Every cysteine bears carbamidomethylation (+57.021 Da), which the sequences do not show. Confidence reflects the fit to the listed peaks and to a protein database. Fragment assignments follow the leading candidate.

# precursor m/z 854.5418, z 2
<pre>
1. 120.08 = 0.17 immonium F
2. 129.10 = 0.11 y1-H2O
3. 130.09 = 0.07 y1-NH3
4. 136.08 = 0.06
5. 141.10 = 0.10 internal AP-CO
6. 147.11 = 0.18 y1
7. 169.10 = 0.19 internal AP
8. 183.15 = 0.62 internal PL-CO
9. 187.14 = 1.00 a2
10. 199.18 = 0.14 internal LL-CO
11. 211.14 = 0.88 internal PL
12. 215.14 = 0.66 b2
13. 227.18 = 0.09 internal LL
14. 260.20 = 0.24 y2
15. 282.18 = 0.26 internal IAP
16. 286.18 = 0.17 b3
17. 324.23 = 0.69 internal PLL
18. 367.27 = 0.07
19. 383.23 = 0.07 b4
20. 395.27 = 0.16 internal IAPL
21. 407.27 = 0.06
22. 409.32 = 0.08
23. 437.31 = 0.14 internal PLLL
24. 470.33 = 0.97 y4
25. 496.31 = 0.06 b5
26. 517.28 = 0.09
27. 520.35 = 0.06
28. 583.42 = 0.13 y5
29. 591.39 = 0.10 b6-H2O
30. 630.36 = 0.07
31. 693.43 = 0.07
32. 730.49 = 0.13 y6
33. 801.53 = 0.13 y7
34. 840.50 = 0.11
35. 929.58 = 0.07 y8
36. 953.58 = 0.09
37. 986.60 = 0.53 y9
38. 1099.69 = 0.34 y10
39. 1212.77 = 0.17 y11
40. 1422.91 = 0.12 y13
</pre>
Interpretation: TIAPLLLGQAFLPLLK
Match probability: 99%
Next best: none in contention
Molecular formula: C84H142N18O19
Bonds covered: 13 of 15
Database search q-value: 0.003
Measured neutral mass: 1707.069 Da
Termini: one end was not made by the enzyme

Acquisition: Proteins were digested with trypsin. Recorded with HCD fragmentation (instrument: Q Exactive HF).